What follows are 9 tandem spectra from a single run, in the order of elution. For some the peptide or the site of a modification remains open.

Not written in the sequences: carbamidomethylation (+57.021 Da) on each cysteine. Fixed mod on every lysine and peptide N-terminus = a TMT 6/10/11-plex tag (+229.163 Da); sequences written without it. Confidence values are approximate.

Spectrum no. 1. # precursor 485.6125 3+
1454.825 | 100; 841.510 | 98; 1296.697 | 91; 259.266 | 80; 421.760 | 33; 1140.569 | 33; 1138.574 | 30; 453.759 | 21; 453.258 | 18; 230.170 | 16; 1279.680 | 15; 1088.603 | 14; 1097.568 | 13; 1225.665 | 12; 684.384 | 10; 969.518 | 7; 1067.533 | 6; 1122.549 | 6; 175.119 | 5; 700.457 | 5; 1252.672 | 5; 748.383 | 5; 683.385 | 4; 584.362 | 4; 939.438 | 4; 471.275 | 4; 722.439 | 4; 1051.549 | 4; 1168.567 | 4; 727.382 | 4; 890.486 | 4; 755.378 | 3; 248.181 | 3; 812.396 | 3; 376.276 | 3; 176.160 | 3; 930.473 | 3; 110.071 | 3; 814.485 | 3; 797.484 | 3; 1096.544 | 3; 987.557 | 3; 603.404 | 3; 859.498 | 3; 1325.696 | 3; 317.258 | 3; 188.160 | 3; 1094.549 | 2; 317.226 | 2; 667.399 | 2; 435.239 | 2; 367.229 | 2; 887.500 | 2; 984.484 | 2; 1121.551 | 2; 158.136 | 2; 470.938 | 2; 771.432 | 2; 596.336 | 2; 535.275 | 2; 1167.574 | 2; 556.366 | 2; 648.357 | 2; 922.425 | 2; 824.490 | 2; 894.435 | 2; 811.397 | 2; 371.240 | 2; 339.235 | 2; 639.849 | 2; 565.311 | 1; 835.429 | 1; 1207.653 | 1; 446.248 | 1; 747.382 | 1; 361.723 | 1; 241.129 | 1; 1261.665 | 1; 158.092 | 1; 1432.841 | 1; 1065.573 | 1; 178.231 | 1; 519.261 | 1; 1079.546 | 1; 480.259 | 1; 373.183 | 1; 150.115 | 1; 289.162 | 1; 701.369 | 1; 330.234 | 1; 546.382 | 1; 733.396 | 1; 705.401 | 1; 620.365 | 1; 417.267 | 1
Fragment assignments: nothing assigned
Peptide call: not identified

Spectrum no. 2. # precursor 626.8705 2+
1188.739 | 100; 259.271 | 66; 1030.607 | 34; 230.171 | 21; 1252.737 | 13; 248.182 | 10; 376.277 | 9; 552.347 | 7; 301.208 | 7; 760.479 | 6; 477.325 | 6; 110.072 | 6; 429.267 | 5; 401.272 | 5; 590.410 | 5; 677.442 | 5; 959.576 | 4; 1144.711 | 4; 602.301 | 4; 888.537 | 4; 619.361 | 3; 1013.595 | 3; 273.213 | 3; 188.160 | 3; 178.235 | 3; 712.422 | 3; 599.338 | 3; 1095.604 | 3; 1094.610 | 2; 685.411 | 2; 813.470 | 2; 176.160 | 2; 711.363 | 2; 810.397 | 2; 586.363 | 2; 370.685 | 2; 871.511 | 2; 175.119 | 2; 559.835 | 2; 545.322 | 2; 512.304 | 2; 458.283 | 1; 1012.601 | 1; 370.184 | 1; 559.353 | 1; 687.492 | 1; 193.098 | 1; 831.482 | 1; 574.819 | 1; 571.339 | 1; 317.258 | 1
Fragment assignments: y1 at 376.277; y2 at 477.325; y3 at 590.410; y4 at 677.442; b1 at 301.208; b2 at 429.267; y5-CH4SO at 760.479; y6-CH4SO at 888.537; b3-CH4SO at 512.304; b4-CH4SO at 599.338; b5-CH4SO at 712.422; b6-CH4SO at 813.470; a1 at 273.213; a2 at 401.272; precursor at 1252.737; cleaved tag at 230.171
Peptide call: AQM[+15.9949]SLTK
Match probability: 90%
Modifications: oxidation on M3
Theoretical neutral mass: 1251.7263 Da
Mass error: +0.2 ppm
Bonds covered: 6 of 6

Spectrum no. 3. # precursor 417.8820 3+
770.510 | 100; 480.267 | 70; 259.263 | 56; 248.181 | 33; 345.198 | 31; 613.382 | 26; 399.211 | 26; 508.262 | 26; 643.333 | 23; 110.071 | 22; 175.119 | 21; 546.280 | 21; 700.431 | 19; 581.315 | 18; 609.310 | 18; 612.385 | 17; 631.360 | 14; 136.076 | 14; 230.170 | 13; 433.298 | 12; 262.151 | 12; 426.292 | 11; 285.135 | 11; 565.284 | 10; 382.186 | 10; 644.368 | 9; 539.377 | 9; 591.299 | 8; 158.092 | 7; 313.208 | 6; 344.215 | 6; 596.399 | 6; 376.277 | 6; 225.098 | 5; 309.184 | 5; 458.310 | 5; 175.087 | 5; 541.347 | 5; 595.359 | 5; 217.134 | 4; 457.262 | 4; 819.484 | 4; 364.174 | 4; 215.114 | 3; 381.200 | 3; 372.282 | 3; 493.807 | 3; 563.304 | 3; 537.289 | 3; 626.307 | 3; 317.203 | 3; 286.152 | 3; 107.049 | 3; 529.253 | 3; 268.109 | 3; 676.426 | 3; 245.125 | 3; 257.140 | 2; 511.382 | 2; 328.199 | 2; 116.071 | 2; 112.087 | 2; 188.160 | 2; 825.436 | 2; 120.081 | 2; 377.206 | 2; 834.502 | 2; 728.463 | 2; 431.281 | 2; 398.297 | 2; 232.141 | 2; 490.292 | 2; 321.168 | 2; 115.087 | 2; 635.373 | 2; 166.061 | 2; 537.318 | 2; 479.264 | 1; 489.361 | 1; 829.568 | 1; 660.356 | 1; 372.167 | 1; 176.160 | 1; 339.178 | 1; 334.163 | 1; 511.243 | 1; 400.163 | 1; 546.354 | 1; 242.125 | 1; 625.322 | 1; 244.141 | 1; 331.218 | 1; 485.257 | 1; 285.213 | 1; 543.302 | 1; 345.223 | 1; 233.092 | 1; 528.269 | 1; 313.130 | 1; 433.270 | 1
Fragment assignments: nothing assigned
Peptide call: unassigned

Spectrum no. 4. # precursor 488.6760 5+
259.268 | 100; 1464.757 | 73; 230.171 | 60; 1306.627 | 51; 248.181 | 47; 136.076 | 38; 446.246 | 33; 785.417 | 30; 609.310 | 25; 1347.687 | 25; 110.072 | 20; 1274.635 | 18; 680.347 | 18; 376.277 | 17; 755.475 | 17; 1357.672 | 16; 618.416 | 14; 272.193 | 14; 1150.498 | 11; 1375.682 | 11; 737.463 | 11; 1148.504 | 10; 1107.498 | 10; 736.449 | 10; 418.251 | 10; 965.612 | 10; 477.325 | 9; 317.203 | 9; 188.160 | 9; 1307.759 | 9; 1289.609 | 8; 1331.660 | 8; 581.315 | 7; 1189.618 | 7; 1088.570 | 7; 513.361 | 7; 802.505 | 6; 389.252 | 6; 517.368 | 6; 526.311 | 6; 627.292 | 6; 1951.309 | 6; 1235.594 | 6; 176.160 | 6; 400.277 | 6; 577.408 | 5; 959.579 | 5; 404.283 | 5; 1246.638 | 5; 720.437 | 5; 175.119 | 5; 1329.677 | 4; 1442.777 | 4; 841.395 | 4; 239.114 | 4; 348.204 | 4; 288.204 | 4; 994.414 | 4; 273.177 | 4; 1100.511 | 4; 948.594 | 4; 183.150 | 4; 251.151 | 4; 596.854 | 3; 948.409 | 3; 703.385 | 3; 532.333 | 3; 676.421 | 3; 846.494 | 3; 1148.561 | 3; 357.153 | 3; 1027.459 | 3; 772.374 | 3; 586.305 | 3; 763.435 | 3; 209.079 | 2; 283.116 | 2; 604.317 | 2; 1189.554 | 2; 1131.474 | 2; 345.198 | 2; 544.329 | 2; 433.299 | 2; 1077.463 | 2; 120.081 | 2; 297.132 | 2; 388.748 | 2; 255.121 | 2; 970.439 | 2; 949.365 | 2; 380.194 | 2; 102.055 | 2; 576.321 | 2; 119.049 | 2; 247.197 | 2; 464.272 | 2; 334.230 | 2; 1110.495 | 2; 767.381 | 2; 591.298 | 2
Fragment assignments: nothing assigned
Peptide call: no reliable match

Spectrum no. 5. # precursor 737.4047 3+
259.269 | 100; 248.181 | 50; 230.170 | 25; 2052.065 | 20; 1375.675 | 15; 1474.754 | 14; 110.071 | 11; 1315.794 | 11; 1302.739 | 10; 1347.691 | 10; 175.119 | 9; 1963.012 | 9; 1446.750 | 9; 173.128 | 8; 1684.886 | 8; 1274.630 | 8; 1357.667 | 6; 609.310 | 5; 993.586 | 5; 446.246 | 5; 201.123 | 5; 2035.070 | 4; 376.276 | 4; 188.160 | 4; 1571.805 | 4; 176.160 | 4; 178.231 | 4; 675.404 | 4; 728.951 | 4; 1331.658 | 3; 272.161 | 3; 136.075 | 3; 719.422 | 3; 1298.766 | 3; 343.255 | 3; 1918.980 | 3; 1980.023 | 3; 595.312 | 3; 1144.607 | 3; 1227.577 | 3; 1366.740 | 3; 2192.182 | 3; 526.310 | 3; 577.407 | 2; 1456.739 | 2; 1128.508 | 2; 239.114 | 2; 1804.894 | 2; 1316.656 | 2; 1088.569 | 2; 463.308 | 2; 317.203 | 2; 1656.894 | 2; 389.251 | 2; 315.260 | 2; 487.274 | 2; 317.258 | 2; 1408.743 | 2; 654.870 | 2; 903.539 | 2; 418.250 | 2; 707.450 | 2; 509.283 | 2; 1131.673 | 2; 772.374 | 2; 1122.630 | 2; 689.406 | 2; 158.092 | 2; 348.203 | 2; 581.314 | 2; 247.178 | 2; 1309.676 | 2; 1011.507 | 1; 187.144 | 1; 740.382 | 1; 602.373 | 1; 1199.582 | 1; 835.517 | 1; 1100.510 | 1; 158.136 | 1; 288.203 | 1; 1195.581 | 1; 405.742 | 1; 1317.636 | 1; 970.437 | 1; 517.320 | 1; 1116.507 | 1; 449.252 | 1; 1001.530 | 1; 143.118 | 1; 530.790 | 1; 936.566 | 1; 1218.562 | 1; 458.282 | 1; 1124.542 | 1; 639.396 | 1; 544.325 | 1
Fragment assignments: nothing assigned
Peptide call: not identified

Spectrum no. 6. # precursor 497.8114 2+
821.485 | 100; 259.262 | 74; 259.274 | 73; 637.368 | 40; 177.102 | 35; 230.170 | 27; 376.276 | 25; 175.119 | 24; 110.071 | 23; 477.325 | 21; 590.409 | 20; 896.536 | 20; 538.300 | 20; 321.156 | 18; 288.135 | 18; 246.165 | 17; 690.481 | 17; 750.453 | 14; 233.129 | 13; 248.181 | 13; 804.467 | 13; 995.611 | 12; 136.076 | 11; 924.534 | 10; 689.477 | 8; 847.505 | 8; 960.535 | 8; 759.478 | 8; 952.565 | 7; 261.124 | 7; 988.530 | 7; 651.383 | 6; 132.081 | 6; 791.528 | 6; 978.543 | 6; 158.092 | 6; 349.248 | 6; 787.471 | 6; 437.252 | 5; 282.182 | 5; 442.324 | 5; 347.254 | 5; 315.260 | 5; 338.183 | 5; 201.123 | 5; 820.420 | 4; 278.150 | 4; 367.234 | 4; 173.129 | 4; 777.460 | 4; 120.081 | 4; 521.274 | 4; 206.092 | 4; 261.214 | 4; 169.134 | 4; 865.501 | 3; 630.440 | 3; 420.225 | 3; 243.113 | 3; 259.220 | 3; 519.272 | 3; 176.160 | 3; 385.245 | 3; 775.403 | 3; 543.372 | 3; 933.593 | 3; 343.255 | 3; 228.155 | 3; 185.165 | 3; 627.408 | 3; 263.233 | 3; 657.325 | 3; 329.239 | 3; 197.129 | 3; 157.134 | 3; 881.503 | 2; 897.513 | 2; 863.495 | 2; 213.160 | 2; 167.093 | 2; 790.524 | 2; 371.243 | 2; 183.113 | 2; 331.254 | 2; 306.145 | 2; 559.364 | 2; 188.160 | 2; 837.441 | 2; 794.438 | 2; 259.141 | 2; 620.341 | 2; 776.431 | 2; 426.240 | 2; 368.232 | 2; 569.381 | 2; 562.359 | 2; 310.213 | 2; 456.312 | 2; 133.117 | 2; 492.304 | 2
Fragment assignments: nothing assigned
Peptide call: no peptide assigned

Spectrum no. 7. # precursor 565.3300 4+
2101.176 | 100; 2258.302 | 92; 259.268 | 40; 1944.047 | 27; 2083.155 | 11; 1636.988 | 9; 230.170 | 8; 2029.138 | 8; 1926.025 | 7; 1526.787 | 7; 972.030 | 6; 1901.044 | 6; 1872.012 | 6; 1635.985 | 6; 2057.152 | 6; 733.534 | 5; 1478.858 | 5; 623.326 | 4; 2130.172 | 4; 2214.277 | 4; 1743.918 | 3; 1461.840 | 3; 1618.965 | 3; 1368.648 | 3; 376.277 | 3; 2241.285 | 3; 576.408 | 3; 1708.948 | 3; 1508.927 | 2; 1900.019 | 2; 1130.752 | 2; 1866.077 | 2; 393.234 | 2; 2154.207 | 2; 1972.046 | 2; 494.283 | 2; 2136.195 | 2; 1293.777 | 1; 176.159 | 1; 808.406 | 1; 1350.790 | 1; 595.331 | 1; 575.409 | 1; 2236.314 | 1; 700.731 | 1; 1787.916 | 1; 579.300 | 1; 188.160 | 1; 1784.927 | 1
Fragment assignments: y1 at 376.277; y2 at 733.534; y10 at 1635.985; y12 at 1866.077; b1 at 393.234; b2 at 494.283; b3 at 623.326; y10-NH3 at 1618.965; a3 at 595.331; precursor at 2258.302; cleaved tag at 230.170; y10 13C at 1636.988
Peptide call: YTENGRFVSELKK
Match probability: 40%

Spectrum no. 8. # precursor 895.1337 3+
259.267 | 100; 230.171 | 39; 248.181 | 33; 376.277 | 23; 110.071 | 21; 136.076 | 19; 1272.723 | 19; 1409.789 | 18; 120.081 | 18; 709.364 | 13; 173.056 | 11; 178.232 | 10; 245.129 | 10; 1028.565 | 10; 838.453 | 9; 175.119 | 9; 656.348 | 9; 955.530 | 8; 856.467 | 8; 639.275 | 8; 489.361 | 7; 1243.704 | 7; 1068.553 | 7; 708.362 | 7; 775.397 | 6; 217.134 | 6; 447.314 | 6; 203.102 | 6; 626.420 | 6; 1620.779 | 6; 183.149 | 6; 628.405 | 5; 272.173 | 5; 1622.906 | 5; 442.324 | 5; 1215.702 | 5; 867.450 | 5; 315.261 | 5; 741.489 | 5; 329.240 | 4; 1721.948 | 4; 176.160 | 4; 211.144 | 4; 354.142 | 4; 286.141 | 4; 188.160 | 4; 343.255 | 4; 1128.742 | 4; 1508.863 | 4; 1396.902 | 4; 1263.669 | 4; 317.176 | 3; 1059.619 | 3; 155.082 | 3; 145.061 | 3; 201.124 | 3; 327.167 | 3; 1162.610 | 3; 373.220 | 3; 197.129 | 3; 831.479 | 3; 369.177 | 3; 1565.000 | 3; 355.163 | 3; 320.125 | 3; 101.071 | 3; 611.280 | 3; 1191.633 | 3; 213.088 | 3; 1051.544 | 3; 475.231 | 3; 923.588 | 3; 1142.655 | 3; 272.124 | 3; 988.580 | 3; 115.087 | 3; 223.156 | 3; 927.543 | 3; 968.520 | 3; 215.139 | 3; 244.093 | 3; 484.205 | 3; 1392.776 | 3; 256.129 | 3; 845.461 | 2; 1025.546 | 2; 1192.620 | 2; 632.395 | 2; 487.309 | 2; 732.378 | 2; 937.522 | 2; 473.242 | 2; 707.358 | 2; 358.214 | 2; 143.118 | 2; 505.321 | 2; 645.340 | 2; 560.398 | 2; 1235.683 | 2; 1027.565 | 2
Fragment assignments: y1 at 175.119; y2 at 272.173; y3 at 373.220; y9 at 1068.553; b1 at 329.240; b4 at 656.348; b6 at 856.467; b7 at 955.530; b10 at 1272.723; b6-H2O at 838.453; b7-H2O at 937.522; a7 at 927.543; Q immonium at 101.071; F immonium at 120.081; Y immonium at 136.076; cleaved tag at 230.171
Peptide call: VPDDISVIGFDDIGFSQYITPR
Match probability: 90%
Modifications: only the fixed ones
Theoretical neutral mass: 2682.3744 Da
Mass error: +1.8 ppm
Bonds covered: 9 of 21
Looks chimeric with: LVWLGDDYAALNTNEDGVVYFNIHHIK (4+, m/z 894.48): y1 at 376.277; b2 at 442.324; y2 at 489.361; y3 at 626.420; b3 at 628.405; b4 at 741.489; b7 at 1028.565; b8 at 1191.633

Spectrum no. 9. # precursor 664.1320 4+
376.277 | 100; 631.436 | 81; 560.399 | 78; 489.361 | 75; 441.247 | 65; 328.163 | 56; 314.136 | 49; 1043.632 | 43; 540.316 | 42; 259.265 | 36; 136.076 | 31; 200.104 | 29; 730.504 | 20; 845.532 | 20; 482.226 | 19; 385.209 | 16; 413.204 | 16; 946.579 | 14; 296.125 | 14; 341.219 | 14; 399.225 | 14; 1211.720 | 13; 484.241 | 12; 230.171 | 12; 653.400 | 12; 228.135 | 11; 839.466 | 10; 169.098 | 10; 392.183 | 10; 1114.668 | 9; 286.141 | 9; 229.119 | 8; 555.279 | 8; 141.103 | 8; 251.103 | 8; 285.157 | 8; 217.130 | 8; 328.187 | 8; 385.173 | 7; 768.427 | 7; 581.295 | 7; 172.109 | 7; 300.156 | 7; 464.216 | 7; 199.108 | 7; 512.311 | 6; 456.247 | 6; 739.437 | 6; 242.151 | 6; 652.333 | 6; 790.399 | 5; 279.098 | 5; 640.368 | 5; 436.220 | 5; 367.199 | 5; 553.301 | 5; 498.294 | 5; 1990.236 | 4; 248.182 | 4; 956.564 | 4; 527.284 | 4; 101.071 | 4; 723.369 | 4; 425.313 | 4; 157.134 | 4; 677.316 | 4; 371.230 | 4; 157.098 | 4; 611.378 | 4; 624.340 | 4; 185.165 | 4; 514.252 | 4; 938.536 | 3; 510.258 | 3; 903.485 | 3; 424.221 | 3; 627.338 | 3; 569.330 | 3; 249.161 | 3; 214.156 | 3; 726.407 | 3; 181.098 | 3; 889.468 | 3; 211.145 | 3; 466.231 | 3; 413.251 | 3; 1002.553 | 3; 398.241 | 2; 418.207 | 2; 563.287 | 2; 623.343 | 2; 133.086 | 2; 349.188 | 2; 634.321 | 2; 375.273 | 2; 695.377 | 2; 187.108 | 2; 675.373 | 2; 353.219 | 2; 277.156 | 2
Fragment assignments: nothing assigned
Peptide call: no reliable match

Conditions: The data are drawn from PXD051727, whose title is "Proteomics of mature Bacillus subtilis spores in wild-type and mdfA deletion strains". Material from Bacillus subtilis PY79 was analysed. Protein digestion was performed with trypsin. The mass spectrometer used for acquisition was Orbitrap Fusion.